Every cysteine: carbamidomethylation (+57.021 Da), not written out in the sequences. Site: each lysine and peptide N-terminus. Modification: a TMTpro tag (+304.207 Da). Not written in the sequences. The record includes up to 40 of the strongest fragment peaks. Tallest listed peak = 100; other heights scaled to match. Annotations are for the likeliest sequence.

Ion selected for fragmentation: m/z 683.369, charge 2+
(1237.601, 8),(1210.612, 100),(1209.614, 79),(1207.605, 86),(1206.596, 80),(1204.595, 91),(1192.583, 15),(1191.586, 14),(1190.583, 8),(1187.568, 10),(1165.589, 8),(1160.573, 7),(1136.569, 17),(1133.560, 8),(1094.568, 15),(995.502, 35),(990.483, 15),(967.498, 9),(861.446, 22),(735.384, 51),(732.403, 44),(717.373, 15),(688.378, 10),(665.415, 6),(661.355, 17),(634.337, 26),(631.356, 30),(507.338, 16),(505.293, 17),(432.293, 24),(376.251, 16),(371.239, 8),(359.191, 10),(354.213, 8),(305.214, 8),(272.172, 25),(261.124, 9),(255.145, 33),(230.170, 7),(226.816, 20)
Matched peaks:
ion	m/z
b4	735.384
y6	732.403
b6	995.502
y2-NH3	255.145
y5	631.356
b3	634.337
y2	272.172
y7	861.446
b2	505.293
b1	376.251
y8	990.483
b7	1094.568
b4-H2O	717.373
a6	967.498
cleaved tag	305.214
y3-NH3	354.213
y3	371.239
ID: AEETPYVPR (99%)
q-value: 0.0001
Protein match: tRNA (guanine-N(1)-)-methyltransferase C-terminal domain-containing protein (Bd2118, Q6ML98)
Residues: 2-10
Taxon: Bdellovibrio bacteriovorus
Residues whose order the peaks leave open: P5-Y6, P8-R9

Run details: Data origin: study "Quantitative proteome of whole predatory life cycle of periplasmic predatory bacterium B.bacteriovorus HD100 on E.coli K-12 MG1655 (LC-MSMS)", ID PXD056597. Organism(s): Bdellovibrio bacteriovorus HD100. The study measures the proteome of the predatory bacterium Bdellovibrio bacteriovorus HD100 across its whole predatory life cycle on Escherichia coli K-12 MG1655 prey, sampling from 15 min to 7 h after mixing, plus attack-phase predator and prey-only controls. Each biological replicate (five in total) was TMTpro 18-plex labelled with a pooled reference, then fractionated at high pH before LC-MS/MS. Recorded for this sample: strain: HD100 and K-12 MG1655; material: cell pellet; genotype: wild type; medium: Ca/HEPES buffer. Digested with trypsin. The instrument in this experiment was Orbitrap Fusion Lumos.